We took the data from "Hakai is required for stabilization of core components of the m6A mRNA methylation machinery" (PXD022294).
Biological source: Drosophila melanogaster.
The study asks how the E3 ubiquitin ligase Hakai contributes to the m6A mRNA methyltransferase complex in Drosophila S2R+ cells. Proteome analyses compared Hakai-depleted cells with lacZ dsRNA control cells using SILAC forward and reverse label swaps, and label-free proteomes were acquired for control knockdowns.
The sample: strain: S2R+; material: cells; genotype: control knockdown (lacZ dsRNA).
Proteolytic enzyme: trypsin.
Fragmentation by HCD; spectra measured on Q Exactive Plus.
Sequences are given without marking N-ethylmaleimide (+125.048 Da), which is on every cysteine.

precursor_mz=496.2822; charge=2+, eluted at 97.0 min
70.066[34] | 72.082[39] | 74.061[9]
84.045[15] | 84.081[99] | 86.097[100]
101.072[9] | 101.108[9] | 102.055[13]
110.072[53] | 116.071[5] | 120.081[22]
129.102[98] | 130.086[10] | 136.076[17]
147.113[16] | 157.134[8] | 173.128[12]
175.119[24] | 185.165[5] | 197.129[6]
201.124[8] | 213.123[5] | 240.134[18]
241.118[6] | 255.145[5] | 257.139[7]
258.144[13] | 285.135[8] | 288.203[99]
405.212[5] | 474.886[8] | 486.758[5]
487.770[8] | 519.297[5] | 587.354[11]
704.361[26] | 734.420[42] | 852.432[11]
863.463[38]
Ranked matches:
* KEFAIDIR (near certain, 99%)
Formula: C45H74N12O13
Error: +0.0 ppm
Intensity explained: 59%
Backbone bonds with an ion: 5 of 7
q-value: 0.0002
Order taken from the database: A4-D6
Peak annotations: 175.119 [y1], 288.203 [y2], 587.354 [y5], 734.420 [y6], 863.463 [y7], 258.144 [b2], 405.212 [b3], 704.361 [b6], 240.134 [b2-H2O], 241.118 [b2-NH3], 101.108 [a1], 487.770 [prec-NH3 2+], 84.045 [imm E-H2O], 84.081 [imm K-NH3], 86.097 [imm L/I], 102.055 [imm E], 120.081 [imm F]